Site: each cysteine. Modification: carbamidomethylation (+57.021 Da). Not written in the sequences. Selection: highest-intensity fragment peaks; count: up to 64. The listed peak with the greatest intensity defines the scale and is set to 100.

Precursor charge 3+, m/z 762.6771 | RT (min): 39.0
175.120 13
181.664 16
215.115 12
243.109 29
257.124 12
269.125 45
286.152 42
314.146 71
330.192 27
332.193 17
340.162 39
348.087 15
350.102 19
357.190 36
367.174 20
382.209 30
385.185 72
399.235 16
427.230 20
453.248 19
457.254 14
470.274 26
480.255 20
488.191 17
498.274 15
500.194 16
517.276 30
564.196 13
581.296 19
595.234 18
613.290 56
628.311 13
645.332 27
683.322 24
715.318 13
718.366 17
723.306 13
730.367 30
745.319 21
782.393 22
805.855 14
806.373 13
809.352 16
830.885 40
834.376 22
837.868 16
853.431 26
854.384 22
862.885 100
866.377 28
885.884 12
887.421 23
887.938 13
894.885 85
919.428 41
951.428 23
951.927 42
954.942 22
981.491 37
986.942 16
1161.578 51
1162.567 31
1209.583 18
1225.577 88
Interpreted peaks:
- a4, 215.115
- b4, 243.109
- int GGAA, 257.124
- a5, 286.152
- b5, 314.146
- y4, 332.193
- a6, 357.190
- b6-H2O, 367.174
- b6, 385.185
- a7, 470.274
- b7-H2O, 480.255
- b7, 498.274
- y6, 517.276
- y13-CH4SO++, 581.296
- y13++, 613.290
- y7-NH3, 628.311
- y7, 645.332
- y15-CH4SO++, 683.322
- y15++, 715.318
- y8, 782.393
- y17++, 809.352
- y19-CH4SO++, 834.376
- y18++, 837.868
- y9, 853.431
- y20-CH4SO++, 862.885
- y19++, 866.377
- y20++, 894.885
- y21-CH4SO++, 919.428
- y21++, 951.428
- y21++ isotope, 951.927
- y22-CH4SO++, 954.942
- y11, 981.491
- y22++, 986.942
- y13-CH4SO, 1161.578
- y13, 1225.577
Proposed sequence: AGGGAALGGGGMGM[+15.9949]PM[+15.9949]GAAHQGQGGAK
Confidence: more likely than not
Also possible: AGGGAALGGGGM[+15.9949]GMPM[+15.9949]GAAHQGQGGAK (less likely)
Neutral mass: 2285.009 Da

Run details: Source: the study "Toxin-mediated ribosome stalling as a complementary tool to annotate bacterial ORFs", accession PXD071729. Organism(s): Mycobacterium tuberculosis H37Rv. The proteins were cleaved with trypsin. Instrument for these spectra: Orbitrap Eclipse.